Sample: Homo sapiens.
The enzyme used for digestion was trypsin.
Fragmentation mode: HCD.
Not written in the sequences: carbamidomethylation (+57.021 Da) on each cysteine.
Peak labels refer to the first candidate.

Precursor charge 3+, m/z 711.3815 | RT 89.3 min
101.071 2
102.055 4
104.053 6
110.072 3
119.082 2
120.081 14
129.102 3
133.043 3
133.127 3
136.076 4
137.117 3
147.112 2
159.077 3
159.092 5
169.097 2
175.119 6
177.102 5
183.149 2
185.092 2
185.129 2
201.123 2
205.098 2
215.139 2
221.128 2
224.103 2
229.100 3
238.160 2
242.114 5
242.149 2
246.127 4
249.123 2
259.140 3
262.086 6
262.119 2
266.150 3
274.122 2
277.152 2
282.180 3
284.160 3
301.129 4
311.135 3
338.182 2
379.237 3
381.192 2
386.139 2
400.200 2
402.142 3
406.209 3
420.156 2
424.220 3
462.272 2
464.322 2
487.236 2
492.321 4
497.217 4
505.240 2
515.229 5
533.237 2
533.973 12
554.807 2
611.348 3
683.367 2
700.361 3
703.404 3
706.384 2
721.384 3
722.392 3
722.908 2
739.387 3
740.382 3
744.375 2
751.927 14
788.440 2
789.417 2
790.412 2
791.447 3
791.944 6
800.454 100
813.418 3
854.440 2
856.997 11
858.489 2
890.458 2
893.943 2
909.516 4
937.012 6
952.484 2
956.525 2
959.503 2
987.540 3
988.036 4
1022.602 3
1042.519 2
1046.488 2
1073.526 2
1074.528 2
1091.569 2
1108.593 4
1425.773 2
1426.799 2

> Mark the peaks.
800.45 -> y13²⁺, 120.08 -> immonium F, 751.93 -> y12²⁺, 857.00 -> y14²⁺, 937.01 -> y15²⁺, 791.94 -> y13-NH3²⁺, 175.12 -> y1, 262.09 -> int TC, 242.11 -> b3-H2O, 515.23 -> b5-H2O, 1108.59 -> y8, 136.08 -> immonium Y, 102.06 -> immonium E, 246.13 -> int CL-CO, 988.04 -> y16²⁺ 13C, 492.32 -> int PPALL, 159.08 -> b2, 266.15 -> int PPA, 133.04 -> immonium C(cam), 379.24 -> int LPPA, 791.45 -> y13-H2O²⁺, 402.14 -> b4-H2O, 703.40 -> y11²⁺, 987.54 -> y16²⁺, 282.18 -> int PAL, 611.35 -> y9²⁺, 1091.57 -> y8-NH3, 169.10 -> int PA, 101.07 -> immonium Q, 533.24 -> b5, 420.16 -> b4, 274.12 -> int CL, 185.13 -> int AL, 554.81 -> y8²⁺

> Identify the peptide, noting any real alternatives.
GTTCLPPALLPYLEQFRR (0.99)

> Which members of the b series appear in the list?
b2, b4 and b5.

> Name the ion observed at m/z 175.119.
m/z 175.119 is assigned as y1, that is, the last residue (R), charge 1+.